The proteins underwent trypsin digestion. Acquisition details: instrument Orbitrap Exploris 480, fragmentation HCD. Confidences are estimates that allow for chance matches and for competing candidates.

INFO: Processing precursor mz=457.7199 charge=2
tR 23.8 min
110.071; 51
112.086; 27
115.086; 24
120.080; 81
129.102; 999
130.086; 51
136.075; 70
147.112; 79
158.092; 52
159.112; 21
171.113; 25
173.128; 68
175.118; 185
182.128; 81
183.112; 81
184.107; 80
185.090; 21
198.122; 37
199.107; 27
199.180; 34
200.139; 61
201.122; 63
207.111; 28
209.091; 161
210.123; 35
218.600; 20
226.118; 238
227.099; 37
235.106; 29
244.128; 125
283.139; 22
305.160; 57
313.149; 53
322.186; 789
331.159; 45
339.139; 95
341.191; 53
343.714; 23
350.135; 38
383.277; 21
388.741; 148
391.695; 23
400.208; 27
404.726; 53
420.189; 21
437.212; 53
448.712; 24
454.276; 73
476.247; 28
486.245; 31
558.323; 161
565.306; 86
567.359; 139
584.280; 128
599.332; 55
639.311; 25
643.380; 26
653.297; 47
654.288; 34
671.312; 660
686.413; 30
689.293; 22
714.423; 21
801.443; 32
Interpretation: DKSFDFR
Match confidence: 99%
Could also be: none
Mods: none | Mass error: -4.5 ppm | Matched intensity: 46% | Bond coverage: 6 of 6 | Neutral mass: 913.425 Da | Order not shown by the fragments: none
Peak annotations:
175.118  y1 +R
322.186  y2 +F
437.212  y3 +D
584.280  y4 +F
671.312  y5 +S
400.208  y6(2+) +K
244.128  b2 +DK
331.159  b3 +S
158.092  y1-NH3
305.160  y2-NH3
420.189  y3-NH3
653.297  y5-H2O
654.288  y5-NH3
391.695  y6-NH3(2+)
226.118  b2-H2O
227.099  b2-NH3
313.149  b3-H2O
448.712  p-H2O(2+)
207.111  int(SF-CO)
235.106  int(SF)
350.135  int(SFD)
112.086  imm. R-NH3
120.080  imm. F